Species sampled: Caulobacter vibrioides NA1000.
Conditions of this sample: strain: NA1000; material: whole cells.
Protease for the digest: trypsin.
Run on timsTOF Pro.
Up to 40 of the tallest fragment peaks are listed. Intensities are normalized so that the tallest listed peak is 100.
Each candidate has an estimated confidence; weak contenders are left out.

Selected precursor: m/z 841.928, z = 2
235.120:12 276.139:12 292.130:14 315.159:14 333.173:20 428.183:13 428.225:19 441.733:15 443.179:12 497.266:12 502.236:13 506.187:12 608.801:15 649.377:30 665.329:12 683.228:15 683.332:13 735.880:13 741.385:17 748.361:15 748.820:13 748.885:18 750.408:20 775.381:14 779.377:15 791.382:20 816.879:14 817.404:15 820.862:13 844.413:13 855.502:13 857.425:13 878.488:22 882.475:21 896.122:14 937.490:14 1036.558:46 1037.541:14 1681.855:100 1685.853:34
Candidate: VSQFNATGQTN[+0.9840]FVIR
Reliability: fair
Assignments: 649.377 y5, 748.361 b7, 748.885 y13²⁺, 750.408 y6, 878.488 y7, 1036.558 y9